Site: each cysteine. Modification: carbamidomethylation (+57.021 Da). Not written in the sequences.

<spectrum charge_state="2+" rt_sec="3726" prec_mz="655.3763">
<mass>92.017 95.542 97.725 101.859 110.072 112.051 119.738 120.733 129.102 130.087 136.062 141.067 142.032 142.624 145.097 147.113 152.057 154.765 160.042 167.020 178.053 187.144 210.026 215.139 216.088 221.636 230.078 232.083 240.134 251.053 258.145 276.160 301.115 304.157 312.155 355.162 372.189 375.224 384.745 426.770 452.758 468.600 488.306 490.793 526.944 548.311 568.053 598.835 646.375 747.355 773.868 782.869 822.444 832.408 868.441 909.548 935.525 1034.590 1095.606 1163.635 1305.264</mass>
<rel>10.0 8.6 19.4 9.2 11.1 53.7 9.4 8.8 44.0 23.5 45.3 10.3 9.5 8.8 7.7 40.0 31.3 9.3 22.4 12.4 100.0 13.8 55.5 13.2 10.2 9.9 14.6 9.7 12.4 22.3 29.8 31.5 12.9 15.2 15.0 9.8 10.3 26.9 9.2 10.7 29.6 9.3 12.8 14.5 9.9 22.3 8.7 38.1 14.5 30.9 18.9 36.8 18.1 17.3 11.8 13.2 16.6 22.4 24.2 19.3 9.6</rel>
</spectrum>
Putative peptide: LTDAGHKVIVEK (confident)
Error: -1.6 ppm
Source protein: Alanine dehydrogenase 1 (ald1, P63478)
Protein's organism: Staphylococcus aureus
Neutral mass: 1308.738 Da
Peak labels:
  110.072 imm. H
  129.102 y1-H2O
  130.087 y1-NH3
  147.113 y1
  187.144 a2
  215.139 b2
  258.145 y2-H2O
  276.160 y2
  312.155 b3-H2O
  375.224 y3
  426.770 y7++
  488.306 y4
  490.793 y9++
  548.311 y10++
  598.835 y11++
  646.375 p-H2O++
  822.444 b8
  909.548 y8
  935.525 b9
  1034.590 b10
  1095.606 y10
  1163.635 b11

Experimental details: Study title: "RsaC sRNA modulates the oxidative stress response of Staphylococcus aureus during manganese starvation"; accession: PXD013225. Biological source: Staphylococcus aureus. Sample details: material: cytoplasmic proteins; method: label-free nanoLC-MS/MS. Cleavage enzyme: trypsin.